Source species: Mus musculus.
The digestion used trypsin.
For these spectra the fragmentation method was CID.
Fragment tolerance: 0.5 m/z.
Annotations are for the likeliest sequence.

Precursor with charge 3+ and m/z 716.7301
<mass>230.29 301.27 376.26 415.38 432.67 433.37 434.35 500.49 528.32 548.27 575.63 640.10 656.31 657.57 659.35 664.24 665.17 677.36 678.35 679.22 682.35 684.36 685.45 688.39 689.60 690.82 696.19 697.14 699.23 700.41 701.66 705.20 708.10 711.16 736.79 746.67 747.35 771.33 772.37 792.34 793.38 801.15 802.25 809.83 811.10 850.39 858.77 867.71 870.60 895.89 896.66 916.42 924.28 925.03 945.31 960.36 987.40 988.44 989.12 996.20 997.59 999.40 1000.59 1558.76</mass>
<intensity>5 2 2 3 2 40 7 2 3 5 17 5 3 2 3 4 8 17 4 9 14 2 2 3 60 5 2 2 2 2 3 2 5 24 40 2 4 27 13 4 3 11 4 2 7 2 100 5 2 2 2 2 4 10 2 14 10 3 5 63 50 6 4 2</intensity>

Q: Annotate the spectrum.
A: 376.26 (y1 +K(+229.16)); 433.37 (y2 +G); 548.27 (y3 +D); 677.36 (y4 +E); 792.34 (y5 +D); 575.63 (y6^2 +K(+229.16)); 640.10 (y7^2 +E); 689.60 (y8^2 +V); 811.10 (y10^2 +QD); 867.71 (y11^2 +I); 301.27 (b1 +(+229.16)-A); 528.32 (b3 +NI); 656.31 (b4 +Q); 771.33 (b5 +D); 870.60 (b6 +V); 999.40 (b7 +E); 679.22 (b8^2 +K(+229.16)); 736.79 (b9^2 +D); 801.15 (b10^2 +E); 858.77 (b11^2 +D); 659.35 (y4-18); 434.35 (y2 iso1); 678.35 (y4 iso1); 772.37 (b5 iso1); 793.38 (y5 iso1); 1000.59 (b7 iso1)

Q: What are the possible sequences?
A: (+229.16)-ANIQDVEK(+229.16)DEDGK(+229.16)
Confidence in the match: 0.99

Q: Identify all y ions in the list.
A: y1, y2, y3, y4, y5, y6, y7, y8, y10 and y11.

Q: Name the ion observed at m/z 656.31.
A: The m/z 656.31 peak is b4, meaning the first 4 residues (ANIQ), charge 1+.